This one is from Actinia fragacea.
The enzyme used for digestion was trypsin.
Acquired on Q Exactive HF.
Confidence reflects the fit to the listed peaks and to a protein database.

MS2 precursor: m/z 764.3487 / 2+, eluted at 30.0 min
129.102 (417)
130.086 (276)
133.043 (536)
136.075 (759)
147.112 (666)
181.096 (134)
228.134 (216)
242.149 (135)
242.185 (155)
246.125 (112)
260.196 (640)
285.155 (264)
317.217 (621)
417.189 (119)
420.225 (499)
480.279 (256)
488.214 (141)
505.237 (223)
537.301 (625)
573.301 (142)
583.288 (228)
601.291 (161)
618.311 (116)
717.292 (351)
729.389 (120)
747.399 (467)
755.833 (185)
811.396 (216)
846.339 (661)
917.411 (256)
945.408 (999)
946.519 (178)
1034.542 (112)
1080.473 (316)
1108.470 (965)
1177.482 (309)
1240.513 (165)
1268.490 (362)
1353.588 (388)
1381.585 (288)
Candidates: {"RMEANDEVYC(cam)LK": "high"}
Molecular formula: C63H102N18O22S2; Calculated mass: 1526.6857 Da; Precursor error: -1.9 ppm; Explained intensity: 67%; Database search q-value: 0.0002; From protein: Uncharacterized protein LOC116303434 isoform X1 (LOC116303434, A0A6P8IP60); Protein positions: 464-475
Annotation: 945.408 = b8; 1108.470 = b9; 136.075 = imm(Y); 147.112 = y1; 846.339 = b7; 260.196 = y2; 133.043 = imm(C(cam)); 420.225 = y3; 129.102 = y1-H2O; 1353.588 = y11-H2O; 1268.490 = b10; 717.292 = b6; 1080.473 = a9; 1381.585 = b11; 130.086 = y1-NH3; 917.411 = a8; 583.288 = y4; 811.396 = y6; 755.833 = prec-NH3 2+; 242.185 = y2-H2O; 417.189 = b3